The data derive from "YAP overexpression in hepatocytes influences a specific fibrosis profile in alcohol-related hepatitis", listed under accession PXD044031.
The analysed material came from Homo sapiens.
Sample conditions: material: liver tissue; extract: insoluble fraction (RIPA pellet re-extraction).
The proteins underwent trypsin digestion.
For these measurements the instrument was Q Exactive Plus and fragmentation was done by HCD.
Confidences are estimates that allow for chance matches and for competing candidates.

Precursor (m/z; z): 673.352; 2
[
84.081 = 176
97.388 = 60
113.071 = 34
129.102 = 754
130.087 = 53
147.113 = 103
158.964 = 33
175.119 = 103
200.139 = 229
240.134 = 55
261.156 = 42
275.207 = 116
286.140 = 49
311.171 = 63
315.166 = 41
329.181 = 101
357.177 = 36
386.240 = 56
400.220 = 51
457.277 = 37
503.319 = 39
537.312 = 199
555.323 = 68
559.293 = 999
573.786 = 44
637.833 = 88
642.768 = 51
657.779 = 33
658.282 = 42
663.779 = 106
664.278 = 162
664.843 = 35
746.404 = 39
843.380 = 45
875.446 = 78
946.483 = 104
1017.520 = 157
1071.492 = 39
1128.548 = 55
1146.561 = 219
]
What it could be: {"AKEAAEQDVEKK": "very strong"}
Mods: none
Explained intensity: 55%
Cleavages seen: 9 of 11
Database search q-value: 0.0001
Taxon: Homo sapiens
Peaks accounted for: 84.08 is immonium K-NH3, 129.10 is y1-H2O, 130.09 is y1-NH3, 147.11 is y1, 200.14 is b2, 275.21 is y2, 311.17 is b3-H2O, 329.18 is b3, 386.24 is y3-H2O, 400.22 is b4, 503.32 is y4, 573.79 is y10++, 637.83 is y11++, 664.84 is prec-NH3++, 746.40 is y6, 843.38 is b8, 875.45 is y7, 946.48 is y8, 1017.52 is y9, 1071.49 is b10, 1128.55 is y10-H2O, 1146.56 is y10